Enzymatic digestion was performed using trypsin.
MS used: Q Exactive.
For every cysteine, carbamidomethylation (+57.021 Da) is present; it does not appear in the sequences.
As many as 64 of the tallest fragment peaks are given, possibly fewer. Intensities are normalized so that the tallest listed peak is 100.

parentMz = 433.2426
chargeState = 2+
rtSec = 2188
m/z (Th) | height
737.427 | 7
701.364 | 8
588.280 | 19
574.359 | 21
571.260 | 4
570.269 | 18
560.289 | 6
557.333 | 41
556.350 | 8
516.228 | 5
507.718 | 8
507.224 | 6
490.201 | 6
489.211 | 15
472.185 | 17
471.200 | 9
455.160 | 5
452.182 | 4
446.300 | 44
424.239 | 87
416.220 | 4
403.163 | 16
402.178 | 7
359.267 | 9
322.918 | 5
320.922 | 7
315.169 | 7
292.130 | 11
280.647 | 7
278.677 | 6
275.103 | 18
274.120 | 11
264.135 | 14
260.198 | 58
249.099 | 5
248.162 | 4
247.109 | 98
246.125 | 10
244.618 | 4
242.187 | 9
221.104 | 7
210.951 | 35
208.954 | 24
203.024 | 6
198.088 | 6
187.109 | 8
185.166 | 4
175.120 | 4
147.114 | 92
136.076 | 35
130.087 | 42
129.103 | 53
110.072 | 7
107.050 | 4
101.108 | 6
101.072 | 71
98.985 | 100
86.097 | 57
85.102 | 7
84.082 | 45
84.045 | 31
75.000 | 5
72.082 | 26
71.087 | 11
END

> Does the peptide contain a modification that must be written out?
No reportable modification.

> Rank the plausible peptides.
QYQSVLK (firm, 99%)

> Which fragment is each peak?
147.11 = y1; 424.24 = prec-H2O(2+); 101.07 = a1; 260.20 = y2; 86.10 = imm(L/I); 129.10 = y1-H2O; 84.08 = imm(K-NH3); 446.30 = y4; 130.09 = y1-NH3; 557.33 = y5-NH3; 136.08 = imm(Y); 84.05 = imm(Q-NH3); 72.08 = imm(V); 574.36 = y5; 588.28 = b5-H2O; 275.10 = b2-NH3; 403.16 = b3-NH3; 489.21 = b4-H2O; 264.14 = a2; 274.12 = b2-H2O; 292.13 = b2; 242.19 = y2-H2O; 359.27 = y3; 701.36 = b6-H2O; 556.35 = y5-H2O; 187.11 = internal SV; 402.18 = b3-H2O; 315.17 = internal QSV; 737.43 = y6; 490.20 = b4-NH3; 507.22 = b4; 278.68 = y5-H2O(2+); 101.11 = imm(K)

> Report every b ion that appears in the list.
b2 and b4.

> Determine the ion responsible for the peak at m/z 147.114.
Peak m/z 147.114 -> y1: the last residue (K), charge 1+.

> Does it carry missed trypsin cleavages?
Count: 0.